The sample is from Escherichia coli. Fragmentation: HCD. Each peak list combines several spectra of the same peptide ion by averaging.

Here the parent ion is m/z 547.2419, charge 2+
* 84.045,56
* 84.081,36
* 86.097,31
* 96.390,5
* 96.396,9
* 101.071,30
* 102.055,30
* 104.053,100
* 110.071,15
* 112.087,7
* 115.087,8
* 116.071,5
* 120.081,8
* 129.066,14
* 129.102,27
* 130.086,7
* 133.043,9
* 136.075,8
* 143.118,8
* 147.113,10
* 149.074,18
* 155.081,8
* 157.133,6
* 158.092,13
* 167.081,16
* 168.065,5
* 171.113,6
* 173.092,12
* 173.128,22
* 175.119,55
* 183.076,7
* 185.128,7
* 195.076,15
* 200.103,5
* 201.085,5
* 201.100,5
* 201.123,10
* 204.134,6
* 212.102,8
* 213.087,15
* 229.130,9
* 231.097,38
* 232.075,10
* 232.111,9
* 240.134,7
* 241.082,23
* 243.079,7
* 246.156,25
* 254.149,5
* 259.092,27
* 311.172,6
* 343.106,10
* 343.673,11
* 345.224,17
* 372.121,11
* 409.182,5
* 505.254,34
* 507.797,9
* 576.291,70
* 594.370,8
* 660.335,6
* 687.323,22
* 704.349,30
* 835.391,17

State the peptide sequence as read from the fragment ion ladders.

Precursor at m/z 547.2419 and 2+, hence neutral mass 1092.469 Da.

y series, C-terminal end first, starting from the mass of water plus a proton (19.018):
y1 175.119: +156.101 = R
y2 246.156: +71.037 = A
y3 345.224: +99.068 = V
y 505.254: +160.030 = possibly C + G (order not shown)
y 576.291: +71.037 = A
y 704.349: +128.058 = Q
y 835.391: +131.042 = M
MH+ - last y ion: 258.09 = a gap consistent with E + E

Putting the steps together: <258.09>MQA<160.030>VAR. This is not a full sequence.

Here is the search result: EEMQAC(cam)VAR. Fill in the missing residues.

258.09 = EE (calculated 258.085)
160.030 = C(cam) (calculated 160.031)
Its calculated mass is 1092.469 Da, and the precursor gives 1092.469.

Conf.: firm, 99%
Fragment ions: 175.119 is y1; 246.156 is y2; 345.224 is y3; 505.254 is y4; 576.291 is y5; 704.349 is y6; 835.391 is y7; 259.092 is b2; 158.092 is y1-NH3; 229.130 is y2-NH3; 687.323 is y6-NH3; 241.082 is b2-H2O; 372.121 is b3-H2O; 102.055 is a1; 231.097 is a2; 143.118 is VA-CO internal; 171.113 is VA internal; 200.103 is QA internal; 232.075 is AC(cam) internal; 84.045 is E-H2O immonium; 101.071 is Q immonium; 104.053 is M immonium; 112.087 is R-NH3 immonium; 133.043 is C(cam) immonium